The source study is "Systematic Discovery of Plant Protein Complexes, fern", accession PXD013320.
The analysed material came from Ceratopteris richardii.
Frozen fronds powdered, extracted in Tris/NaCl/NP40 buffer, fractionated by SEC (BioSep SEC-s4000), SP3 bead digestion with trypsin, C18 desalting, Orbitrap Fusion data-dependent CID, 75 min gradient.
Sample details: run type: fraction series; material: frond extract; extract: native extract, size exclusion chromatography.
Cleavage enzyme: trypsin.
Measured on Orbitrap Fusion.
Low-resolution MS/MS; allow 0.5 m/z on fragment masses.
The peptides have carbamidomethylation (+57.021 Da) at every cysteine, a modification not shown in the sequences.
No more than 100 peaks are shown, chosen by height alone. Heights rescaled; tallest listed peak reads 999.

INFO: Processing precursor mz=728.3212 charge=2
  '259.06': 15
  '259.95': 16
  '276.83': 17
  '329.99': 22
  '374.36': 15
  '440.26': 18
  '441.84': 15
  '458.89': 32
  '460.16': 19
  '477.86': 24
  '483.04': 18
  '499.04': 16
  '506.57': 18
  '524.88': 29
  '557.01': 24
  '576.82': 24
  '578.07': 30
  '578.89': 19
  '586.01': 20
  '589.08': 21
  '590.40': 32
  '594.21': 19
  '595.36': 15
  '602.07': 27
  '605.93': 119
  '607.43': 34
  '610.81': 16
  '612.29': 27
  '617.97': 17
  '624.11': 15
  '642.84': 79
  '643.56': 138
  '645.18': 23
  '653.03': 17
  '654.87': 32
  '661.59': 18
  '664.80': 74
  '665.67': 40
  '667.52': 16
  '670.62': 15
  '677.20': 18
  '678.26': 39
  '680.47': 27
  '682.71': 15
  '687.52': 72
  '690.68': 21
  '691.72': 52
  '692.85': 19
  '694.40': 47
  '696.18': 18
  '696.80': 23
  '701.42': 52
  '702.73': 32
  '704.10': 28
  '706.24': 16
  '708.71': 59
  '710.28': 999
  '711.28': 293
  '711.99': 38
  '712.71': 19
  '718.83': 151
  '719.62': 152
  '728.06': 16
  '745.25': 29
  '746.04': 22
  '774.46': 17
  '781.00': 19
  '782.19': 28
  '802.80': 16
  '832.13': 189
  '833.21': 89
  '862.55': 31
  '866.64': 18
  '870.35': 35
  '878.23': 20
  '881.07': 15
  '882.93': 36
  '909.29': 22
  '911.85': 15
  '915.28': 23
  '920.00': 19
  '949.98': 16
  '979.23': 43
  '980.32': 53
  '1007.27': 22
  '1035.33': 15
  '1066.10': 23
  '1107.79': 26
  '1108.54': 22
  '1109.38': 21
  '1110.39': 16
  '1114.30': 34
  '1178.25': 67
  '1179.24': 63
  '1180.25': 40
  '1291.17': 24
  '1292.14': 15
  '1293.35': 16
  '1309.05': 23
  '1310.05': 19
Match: EM(+15.99)AEM(+15.99)SQEDILK (99%)
Chemical formula: C58H98N14O25S2
Matched intensity: 17%
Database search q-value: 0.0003
Protein match: Malic enzyme (KP509_22G025900, A0A8T2S3G5)
Position in protein: 587-598
Measured neutral mass: 1454.628 Da
Stretches of unproven order: E1-E4, Q7-K12
Assigned peaks:
  832.13 y7
  718.83 prec-H2O²⁺
  605.93 b5-H2O
  833.21 y7 isotope
  1178.25 b10-H2O
  979.23 y8
  458.89 b4-H2O
  745.25 y6
  1291.17 b11-H2O
  1066.10 b9-NH3
  329.99 b3-H2O
  1292.14 b11-H2O isotope